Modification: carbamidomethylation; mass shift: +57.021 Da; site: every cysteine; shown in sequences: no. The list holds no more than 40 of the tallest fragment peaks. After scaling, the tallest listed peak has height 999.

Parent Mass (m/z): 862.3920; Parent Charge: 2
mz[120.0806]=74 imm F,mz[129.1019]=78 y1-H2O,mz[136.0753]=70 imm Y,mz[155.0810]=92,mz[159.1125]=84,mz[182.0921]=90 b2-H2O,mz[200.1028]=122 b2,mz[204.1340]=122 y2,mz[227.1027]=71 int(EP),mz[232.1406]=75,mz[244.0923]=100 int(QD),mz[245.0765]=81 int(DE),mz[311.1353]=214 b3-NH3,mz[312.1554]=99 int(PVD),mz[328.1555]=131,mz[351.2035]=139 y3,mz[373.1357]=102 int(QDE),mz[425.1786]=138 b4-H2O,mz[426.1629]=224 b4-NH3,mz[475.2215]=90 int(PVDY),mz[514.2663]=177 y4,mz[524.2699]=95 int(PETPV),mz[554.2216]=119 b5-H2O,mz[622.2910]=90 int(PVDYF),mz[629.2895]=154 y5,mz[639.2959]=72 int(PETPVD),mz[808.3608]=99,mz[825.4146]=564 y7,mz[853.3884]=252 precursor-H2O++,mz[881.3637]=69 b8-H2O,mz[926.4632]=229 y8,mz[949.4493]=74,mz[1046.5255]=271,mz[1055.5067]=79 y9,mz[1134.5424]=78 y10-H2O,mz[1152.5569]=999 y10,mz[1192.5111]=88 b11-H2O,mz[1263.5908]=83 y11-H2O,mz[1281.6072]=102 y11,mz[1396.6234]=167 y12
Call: QAQDEPETPVDYFGK (prob. 99%)
Modifications: none
Chemical formula: C76H110N18O28
Matched intensity: 86%
Protein match: DNA-directed RNA polymerase subunit beta (POLR1B, S8F8D7)
Neutral mass: 1722.769 Da
Residues whose order the peaks leave open: Q1-A2, P9-V10, G14-K15

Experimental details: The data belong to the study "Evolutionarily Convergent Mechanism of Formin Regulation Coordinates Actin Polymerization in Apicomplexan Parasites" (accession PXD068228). The origin of the sample is Toxoplasma gondii ME49. Proteolysis was carried out with trypsin. The mass spectrometer used for acquisition was Orbitrap Eclipse.